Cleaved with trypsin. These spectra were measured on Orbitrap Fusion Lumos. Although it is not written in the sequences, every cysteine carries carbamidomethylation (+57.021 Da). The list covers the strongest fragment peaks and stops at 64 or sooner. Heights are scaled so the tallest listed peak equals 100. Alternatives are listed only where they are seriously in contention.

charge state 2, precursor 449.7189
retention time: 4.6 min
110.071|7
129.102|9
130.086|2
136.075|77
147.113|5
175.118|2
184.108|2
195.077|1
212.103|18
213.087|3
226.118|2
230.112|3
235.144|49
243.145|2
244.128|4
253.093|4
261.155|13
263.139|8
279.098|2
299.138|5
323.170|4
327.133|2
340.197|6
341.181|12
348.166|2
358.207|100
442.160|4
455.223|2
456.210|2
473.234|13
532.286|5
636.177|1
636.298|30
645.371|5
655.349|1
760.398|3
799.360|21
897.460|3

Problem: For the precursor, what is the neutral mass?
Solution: Result 897.423 Da; calc: (m/z − 1.00728) × 2.

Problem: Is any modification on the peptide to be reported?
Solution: No modification to report.

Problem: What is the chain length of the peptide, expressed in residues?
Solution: Residues: 7.

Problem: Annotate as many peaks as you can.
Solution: y1 = 147.113 | y2 = 261.155 | y3 = 358.207 | y4 = 473.234 | y5 = 636.298 | y6 = 799.360 | b2 = 263.139 | y1-H2O = 129.102 | y1-NH3 = 130.086 | y2-H2O = 243.145 | y2-NH3 = 244.128 | y3-H2O = 340.197 | y3-NH3 = 341.181 | y4-H2O = 455.223 | y4-NH3 = 456.210 | a2 = 235.144 | internal PN-CO = 184.108 | internal PN = 212.103 | internal DP = 213.087 | internal YD = 279.098 | internal YY-CO = 299.138 | internal YY = 327.133 | internal YYD = 442.160 | imm Y = 136.075

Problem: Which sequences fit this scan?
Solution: VYYDPNK
Probability correct: 99%

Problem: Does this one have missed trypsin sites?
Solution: Count: 0.